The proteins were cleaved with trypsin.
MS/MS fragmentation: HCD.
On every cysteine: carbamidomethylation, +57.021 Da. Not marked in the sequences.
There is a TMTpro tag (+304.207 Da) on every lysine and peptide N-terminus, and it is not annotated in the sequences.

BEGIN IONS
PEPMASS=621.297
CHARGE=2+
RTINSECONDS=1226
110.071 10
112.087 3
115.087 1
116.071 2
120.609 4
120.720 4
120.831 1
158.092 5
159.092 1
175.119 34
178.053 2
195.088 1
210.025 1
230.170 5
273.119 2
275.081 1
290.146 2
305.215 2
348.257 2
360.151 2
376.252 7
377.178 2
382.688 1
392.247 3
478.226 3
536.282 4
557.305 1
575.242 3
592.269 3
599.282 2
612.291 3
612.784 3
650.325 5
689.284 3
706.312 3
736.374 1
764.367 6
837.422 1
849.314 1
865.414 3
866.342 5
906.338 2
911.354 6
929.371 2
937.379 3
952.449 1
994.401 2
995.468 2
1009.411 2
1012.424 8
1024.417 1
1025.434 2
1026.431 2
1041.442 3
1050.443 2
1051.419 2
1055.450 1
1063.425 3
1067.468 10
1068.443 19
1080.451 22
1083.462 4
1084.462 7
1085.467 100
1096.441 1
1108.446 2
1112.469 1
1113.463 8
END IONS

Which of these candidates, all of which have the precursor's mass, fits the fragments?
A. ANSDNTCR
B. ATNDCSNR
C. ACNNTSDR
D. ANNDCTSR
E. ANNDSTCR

Candidate C.

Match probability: 0.99
Explained peaks: 175.119 y1, 1067.468 b7, 376.252 b1, 764.367 b4, 650.325 b3, 866.342 y7, 158.092 y1-17, 536.282 b2, 575.242 y5-17, 689.284 y6-17, 706.312 y6, 592.269 y5, 612.784 parent-17(2+), 112.087 immonium R-17, 478.226 y4, 612.291 parent-18(2+), 865.414 b5, 273.119 y2-17, 305.215 cleaved tag, 348.257 a1, 360.151 y3-17, 1050.443 b7-17, 377.178 y3, 290.146 y2, 736.374 a4, 952.449 b6, 849.314 y7-17, 837.422 a5